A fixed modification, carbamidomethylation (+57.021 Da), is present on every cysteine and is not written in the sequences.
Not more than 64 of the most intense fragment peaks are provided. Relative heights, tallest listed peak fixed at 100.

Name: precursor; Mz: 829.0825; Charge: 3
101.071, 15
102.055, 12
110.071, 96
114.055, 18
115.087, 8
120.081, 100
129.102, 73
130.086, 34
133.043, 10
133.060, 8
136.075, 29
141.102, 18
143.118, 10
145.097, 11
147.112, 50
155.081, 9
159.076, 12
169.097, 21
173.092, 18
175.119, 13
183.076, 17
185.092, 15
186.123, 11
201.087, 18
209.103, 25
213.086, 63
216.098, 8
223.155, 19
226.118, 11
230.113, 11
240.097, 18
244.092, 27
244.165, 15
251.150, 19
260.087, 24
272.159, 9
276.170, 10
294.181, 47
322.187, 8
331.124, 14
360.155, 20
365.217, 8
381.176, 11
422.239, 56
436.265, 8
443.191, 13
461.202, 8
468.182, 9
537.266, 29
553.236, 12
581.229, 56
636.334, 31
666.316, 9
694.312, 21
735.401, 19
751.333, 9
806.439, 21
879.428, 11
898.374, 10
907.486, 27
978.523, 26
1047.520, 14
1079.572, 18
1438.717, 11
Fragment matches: 110.071 = imm H | 120.081 = imm F | 129.102 = y_1-18 | 130.086 = y_1-17 | 141.102 = internal-PA-28 | 145.097 = internal-TA-28 | 147.112 = y_1 | 155.081 = internal-TA-18 | 169.097 = internal-PA | 173.092 = internal-TA | 185.092 = internal-PD-28 | 186.123 = internal-GK | 209.103 = internal-AH | 213.086 = internal-PD | 223.155 = internal-HI-28 | 244.092 = internal-DGA | 251.150 = internal-HI | 272.159 = internal-TAV | 276.170 = y_2-18 | 294.181 = y_2 | 322.187 = internal-AHI | 360.155 = internal-PDF | 365.217 = y_3 | 381.176 = internal-PAPD | 422.239 = y_4 | 436.265 = internal-HIGK | 461.202 = internal-PDFT | 537.266 = y_5 | 636.334 = y_6 | 735.401 = y_7 | 806.439 = y_8 | 907.486 = y_9 | 978.523 = y_10 | 1079.572 = y_11 | 1438.717 = y_14
Candidate: [+43.0058]-ASGNAHIGKPAPDFTATAVVDGAFK
How sure: 40%
Other candidates: ASGNAHIGK[+43.0058]PAPDFTATAVVDGAFK 25%
The site of the modification is ambiguous.
Measured neutral mass: 2484.226 Da

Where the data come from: The biological source of the sample is Rattus norvegicus. The sample: method: nanoLC-MS/MS, data-dependent acquisition, label-free. The digestion used trypsin.